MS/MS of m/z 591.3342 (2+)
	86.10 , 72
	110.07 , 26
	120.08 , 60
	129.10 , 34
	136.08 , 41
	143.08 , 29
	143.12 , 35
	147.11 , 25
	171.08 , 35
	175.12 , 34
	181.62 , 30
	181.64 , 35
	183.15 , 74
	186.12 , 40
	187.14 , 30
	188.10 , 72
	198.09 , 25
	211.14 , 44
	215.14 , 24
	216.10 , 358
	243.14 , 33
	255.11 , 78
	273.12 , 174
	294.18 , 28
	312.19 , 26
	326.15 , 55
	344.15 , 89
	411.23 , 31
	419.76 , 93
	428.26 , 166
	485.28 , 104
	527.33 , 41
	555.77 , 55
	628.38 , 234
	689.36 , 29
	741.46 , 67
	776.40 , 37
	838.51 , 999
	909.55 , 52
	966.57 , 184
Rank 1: NTGAPITVPVGR - 99%
Chemical formula: C51H88N16O16
Calculated monoisotopic mass: 1180.6564 Da
Explained intensity: 82%
Bond coverage: 8 of 11
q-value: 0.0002
Measured neutral mass: 1180.654 Da
Residues whose order the peaks leave open: N1-T2, P9-G11
Annotation: 175.12 (y1) | 428.26 (y4) | 527.33 (y5) | 628.38 (y6) | 741.46 (y7) | 838.51 (y8) | 419.76 (y8^2) | 909.55 (y9) | 966.57 (y10) | 216.10 (b2) | 273.12 (b3) | 344.15 (b4) | 411.23 (y4-17) | 198.09 (b2-18) | 255.11 (b3-18) | 326.15 (b4-18) | 188.10 (a2) | 183.15 (internal PI-28) | 187.14 (internal IT-28) | 211.14 (internal PI) | 215.14 (internal IT) | 294.18 (internal PIT-18) | 312.19 (internal PIT) | 86.10 (imm(L/I))

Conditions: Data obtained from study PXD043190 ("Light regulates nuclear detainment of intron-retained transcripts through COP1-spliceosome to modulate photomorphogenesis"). Sample source (organism): Arabidopsis thaliana. Protease: trypsin. Tandem mass spectra were obtained on Orbitrap Fusion by means of HCD fragmentation.